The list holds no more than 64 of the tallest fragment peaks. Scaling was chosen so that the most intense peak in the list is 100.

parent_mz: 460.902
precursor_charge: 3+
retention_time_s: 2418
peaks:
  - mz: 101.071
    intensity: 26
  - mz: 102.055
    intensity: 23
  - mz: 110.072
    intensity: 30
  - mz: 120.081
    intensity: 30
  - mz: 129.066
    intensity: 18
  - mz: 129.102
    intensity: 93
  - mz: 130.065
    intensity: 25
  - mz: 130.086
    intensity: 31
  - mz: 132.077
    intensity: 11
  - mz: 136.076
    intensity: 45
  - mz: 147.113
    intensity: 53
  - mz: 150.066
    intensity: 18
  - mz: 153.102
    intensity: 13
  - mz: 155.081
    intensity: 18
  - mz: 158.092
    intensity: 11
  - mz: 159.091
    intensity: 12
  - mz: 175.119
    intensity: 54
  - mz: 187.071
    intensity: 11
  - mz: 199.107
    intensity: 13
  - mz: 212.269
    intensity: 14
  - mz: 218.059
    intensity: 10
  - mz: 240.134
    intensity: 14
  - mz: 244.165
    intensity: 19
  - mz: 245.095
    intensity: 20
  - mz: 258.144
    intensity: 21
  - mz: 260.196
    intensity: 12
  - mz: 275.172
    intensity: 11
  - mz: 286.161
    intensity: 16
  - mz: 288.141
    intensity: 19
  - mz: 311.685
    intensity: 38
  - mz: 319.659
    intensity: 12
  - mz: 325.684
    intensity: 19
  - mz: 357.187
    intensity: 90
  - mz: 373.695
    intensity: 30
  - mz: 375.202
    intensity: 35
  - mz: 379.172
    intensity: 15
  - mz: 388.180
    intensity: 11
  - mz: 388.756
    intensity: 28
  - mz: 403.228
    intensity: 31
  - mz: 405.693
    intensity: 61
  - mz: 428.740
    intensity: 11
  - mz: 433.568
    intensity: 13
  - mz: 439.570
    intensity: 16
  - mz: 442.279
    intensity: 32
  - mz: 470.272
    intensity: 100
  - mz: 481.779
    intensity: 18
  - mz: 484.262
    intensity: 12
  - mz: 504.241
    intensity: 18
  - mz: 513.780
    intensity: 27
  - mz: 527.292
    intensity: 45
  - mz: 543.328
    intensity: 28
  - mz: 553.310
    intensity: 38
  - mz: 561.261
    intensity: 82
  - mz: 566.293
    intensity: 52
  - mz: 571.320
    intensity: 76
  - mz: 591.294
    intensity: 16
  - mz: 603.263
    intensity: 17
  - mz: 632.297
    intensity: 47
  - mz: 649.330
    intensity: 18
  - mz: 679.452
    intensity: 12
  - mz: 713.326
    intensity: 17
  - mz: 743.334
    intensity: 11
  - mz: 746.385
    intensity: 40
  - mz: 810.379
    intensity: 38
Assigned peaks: y1 147.11 | y2 275.17 | y4 403.23 | y5 566.29 | y6 713.33 | y7 810.38 | y7^2 405.69 | b3 357.19 | b4 470.27 | b5 571.32 | b5^2 286.16 | y1-H2O 129.10 | y1-NH3 130.09 | y2-NH3 258.14 | y6-CH4SO 649.33 | y7-CH4SO 746.39 | y7-CH4SO^2 373.70 | y9-NH3^2 504.24 | b5-H2O 553.31 | b6-H2O^2 325.68 | a4 442.28 | precursor-CH4SO^3 439.57 | imm Q 101.07 | imm E 102.06 | imm Y 136.08
ID: RAEITPM[+15.9949]YGAQK 99%
Modified residues: oxidation on M7 | Elemental formula: C59H97N17O19S | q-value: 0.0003 | Species: Mus musculus | Precursor neutral mass: 1379.684 Da | Residues the ladder does not order: R1-E3, G9-A10

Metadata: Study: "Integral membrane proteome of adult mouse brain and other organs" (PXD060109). The sample analysed here came from Mus musculus. The sample: genotype: wild type; material: spleen; extract: integral membrane fraction (carbonate-extracted); time: adult. Peptides were produced with trypsin as the protease.